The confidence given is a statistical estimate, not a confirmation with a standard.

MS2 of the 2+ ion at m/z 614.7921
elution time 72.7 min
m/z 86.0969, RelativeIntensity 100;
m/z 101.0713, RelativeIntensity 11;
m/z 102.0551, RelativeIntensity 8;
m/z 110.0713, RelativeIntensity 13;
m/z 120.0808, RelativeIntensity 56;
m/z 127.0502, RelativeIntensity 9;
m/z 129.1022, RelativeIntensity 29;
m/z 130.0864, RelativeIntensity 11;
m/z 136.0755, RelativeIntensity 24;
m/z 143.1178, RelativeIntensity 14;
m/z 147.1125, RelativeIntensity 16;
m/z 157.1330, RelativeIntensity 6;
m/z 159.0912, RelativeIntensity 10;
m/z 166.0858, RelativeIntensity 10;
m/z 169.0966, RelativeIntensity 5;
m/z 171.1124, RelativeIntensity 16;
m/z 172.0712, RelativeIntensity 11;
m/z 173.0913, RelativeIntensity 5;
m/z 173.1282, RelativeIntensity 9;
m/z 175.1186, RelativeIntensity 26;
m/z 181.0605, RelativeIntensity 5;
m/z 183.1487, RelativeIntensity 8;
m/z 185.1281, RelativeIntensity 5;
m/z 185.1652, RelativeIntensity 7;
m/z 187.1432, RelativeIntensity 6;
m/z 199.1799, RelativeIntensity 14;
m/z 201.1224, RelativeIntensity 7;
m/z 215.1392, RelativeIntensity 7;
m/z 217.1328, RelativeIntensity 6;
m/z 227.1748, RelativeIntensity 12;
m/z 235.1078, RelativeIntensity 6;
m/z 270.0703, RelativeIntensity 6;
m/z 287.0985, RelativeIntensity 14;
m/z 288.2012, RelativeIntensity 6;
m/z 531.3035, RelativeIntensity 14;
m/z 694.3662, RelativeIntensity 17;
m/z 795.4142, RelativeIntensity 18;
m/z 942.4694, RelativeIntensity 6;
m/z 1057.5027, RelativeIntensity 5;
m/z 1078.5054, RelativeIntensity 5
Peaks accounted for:
175.1186	y1
288.2012	y2
531.3035	y4
694.3662	y5
795.4142	y6
1057.5027	y8
172.0712	b2
287.0985	b3
270.0703	b3-NH3
86.0969	imm. L/I
120.0808	imm. F
136.0755	imm. Y
159.0912	imm. W
Leading candidate: GNDFTYGWIR - 99%
Modifications: none; Calculated mass: 1227.5673 Da; Precursor error: +1.9 ppm; Bonds covered: 7 of 9; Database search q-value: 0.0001; Source protein: Uncharacterized protein (PANT1444_LOCUS5226, A0A7S0HHL0); Observed mass: 1227.570 Da; Order not shown by the fragments: G1-N2, G7-W8

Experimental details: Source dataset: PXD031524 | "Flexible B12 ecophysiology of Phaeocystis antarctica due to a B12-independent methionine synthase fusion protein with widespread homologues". The sample was obtained from Phaeocystis antarctica. Digestion: trypsin. Data acquired on Q Exactive.